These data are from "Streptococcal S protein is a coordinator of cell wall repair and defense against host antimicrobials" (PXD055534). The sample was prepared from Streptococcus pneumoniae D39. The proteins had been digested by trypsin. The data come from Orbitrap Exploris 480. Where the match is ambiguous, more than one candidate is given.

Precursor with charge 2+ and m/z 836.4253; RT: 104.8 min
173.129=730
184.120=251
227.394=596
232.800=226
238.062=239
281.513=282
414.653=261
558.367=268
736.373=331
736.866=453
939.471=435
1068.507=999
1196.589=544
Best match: SIAGFKEIEYEVMR (90%)
Mods: none; Molecular formula: C75H118N18O23S; Calculated mass: 1670.8338 Da; Precursor mass error: +1.3 ppm; Explained intensity: 54%; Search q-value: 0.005; Observed mass: 1670.836 Da; Order not fixed by the main ion series: S1-I2, A3-F5, I8-R14
Fragment annotation:
y7	939.471
y8	1068.507
y9	1196.589
y12²⁺	736.373
a2	173.129